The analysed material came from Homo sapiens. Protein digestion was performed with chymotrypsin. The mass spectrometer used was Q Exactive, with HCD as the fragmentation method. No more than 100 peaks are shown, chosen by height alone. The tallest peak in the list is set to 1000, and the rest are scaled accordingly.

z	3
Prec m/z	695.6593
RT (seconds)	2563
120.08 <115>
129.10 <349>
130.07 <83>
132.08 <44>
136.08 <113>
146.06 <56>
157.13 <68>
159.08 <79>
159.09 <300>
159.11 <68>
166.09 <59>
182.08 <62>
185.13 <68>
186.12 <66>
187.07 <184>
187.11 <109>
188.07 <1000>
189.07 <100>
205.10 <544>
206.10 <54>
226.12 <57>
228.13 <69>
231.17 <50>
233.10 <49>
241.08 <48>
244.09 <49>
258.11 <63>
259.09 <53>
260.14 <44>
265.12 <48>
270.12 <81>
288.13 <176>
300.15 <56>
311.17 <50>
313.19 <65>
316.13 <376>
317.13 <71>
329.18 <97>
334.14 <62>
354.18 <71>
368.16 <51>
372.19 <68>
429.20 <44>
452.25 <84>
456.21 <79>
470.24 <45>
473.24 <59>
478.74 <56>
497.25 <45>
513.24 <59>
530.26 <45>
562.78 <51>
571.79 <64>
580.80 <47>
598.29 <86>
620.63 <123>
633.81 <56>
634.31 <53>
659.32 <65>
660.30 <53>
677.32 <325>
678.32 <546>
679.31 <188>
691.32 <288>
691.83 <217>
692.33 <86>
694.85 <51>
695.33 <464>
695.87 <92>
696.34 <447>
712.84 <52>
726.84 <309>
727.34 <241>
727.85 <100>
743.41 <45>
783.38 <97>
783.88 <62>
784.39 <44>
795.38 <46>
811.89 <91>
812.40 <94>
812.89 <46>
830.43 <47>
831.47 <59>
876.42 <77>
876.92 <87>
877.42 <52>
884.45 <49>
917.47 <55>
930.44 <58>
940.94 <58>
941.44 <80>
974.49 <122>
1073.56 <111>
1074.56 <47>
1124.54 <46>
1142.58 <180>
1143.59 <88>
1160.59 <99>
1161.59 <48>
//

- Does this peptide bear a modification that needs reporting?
  Yes, it carries oxidation on M5.

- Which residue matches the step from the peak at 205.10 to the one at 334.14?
  A residue mass of 129.04, that of glutamate (E), matches the observed gap of 129.04.

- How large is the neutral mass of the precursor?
  2083.956 Da, found by subtracting 1.00728 from the m/z and multiplying the difference by 3.

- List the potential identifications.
  YEKRM(+15.99)ATEVAADALGEEW [confident, 99%]

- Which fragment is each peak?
  imm Y (136.08), imm W (159.09), y1 (205.10), y1+i (206.10), internal-AAD (258.11), a2 (265.12), internal-EVA (300.15), y2-18 (316.13), y2-18+i (317.13), y2 (334.14), internal-LGEE (429.20), b8(2+) (513.24), b9(2+) (562.78), b10(2+) (598.29), b11(2+) (633.81), b11(2+)+i (634.31), b12(2+) (691.32), b12(2+)+i (691.83), b12(2+)+2i (692.33), b13(2+) (726.84), b13(2+)+i (727.34), b13(2+)+2i (727.85), b14(2+) (783.38), b14(2+)+i (783.88), b14(2+)+2i (784.39), b6 (795.38), b15(2+) (811.89), b15(2+)+i (812.40), b16(2+) (876.42), b16(2+)+i (876.92), b16(2+)+2i (877.42), b17(2+) (940.94), b17(2+)+i (941.44), b9 (1124.54)
Likely co-fragmented peptide: RSLVEASSSGVSVL (2+), giving y2 (231.17), b7 (743.41), b9 (917.47), b10 (974.49), b11 (1073.56), b12 (1160.59)